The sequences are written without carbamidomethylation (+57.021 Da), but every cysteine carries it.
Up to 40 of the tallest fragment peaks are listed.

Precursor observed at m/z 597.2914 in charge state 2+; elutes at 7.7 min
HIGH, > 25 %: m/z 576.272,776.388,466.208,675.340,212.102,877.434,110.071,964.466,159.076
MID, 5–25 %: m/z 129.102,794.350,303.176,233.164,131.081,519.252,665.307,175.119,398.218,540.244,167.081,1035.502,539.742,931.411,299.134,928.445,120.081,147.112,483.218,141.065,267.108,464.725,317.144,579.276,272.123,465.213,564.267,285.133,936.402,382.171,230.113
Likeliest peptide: ASASTTVGSEQR
Certainty: almost certain, 99%
Other candidates: none found
Molecular formula: C46H80N16O21
Theoretical neutral mass: 1192.5684 Da
Explained intensity: 52%
Peptide ends: one end was not made by the enzyme
Residues whose order the peaks leave open: A1-S2, T6-V7, S9-E10
Assignments:
  175.119 y1+
  303.176 y2+
  519.252 y4+
  576.272 y5+
  776.388 y7+
  877.434 y8+
  964.466 y9+
  1035.502 y10+
  159.076 b2+
  230.113 b3+
  317.144 b4+
  141.065 b2-H2O+
  212.102 b3-H2O+
  299.134 b4-H2O+
  131.081 a2+

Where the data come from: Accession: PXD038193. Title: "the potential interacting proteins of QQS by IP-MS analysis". The sample was prepared from Arabidopsis thaliana. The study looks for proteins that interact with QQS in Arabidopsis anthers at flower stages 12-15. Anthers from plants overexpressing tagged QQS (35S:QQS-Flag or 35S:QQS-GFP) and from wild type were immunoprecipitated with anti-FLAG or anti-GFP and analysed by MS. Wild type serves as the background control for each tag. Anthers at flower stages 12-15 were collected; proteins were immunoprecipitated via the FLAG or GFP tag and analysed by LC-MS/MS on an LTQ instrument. Proteolysis: trypsin. Acquisition details: instrument LTQ, fragmentation HCD.